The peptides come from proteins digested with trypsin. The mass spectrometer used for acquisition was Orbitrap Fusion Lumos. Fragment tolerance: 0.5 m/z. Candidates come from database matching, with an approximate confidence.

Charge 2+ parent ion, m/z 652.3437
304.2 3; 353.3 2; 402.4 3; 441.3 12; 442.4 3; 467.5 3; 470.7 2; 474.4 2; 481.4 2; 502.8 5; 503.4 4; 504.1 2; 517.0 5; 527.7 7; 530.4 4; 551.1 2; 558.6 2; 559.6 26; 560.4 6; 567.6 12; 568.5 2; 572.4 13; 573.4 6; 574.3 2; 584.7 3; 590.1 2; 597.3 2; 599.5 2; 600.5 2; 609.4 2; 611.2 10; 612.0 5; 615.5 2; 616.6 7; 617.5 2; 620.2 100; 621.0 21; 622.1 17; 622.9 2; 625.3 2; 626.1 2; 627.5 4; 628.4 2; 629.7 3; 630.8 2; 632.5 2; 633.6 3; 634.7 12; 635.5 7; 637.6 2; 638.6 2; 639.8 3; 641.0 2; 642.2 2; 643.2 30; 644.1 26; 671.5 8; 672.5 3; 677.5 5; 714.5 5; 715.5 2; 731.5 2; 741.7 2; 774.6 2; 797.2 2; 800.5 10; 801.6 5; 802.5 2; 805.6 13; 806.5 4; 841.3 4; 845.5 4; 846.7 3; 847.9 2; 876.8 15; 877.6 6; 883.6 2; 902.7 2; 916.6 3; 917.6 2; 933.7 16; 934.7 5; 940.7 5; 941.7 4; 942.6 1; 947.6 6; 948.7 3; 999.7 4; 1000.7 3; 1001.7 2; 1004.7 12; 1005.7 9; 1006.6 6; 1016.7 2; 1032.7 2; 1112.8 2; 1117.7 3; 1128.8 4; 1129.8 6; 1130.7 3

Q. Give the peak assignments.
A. 353.3 b4-H2O | 402.4 y3 | 481.4 b5-H2O | 530.4 y4 | 567.6 y9^2 | 627.5 b6 | 628.4 b6 13C | 643.2 p-H2O^2 | 677.5 y5 | 805.6 y6 | 806.5 y6 13C | 916.6 y7-NH3 | 917.6 y7-NH3 13C | 933.7 y7 | 934.7 y7 13C | 999.7 b9-NH3 | 1000.7 b9-NH3 13C | 1112.8 b10-NH3 | 1129.8 b10 | 1130.7 b10 13C

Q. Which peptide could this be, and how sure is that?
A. GLTVQQM(+15.99)QNLR (0.99)